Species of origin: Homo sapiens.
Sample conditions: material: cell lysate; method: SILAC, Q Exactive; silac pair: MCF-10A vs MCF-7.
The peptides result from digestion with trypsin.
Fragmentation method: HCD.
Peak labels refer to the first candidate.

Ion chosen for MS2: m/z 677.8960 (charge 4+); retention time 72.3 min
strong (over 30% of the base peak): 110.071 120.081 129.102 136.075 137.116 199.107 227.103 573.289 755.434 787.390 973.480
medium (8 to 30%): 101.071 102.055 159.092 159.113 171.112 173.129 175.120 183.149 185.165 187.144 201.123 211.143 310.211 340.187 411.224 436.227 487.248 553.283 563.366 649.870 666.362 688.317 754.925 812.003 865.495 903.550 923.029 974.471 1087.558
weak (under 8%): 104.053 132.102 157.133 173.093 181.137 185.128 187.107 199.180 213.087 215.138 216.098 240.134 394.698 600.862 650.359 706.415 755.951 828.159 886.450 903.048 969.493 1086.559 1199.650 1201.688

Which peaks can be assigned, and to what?
y1 +R	175.120
y3 +FN	436.227
y4 +H	573.289
y5 +D	688.317
y6 +V	787.390
y7 +V	886.450
y8 +S	973.480
y8²⁺	487.248
y9 +L	1086.559
y10 +L	1199.650
y11²⁺ +V	649.870
y12²⁺ +L	706.415
y13²⁺ +P	754.925
y22³⁺	828.159
b2 +PE	227.103
b3 +L	340.187
b4 +A	411.224
b11²⁺	600.862
b15²⁺	812.003
b17-H2O²⁺	903.048
b17-NH3²⁺	903.550
b22-H2O²⁺	1201.688
a2	199.107
internal-LA-CO	157.133
internal-SV-CO	159.113
internal-AV	171.112
internal-LS-CO	173.129
internal-PL-CO	183.149
internal-LA	185.128
internal-SV	187.107
internal-LS	201.123
internal-PL	211.143
internal-PLV	310.211
immonium Q	101.071
immonium E	102.055
immonium H	110.071
immonium F	120.081

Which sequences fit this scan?
PELAVQKVVVHPLVLLSVVDHFNR
Chance of being right: 99%

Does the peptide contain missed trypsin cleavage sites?
1, after K7.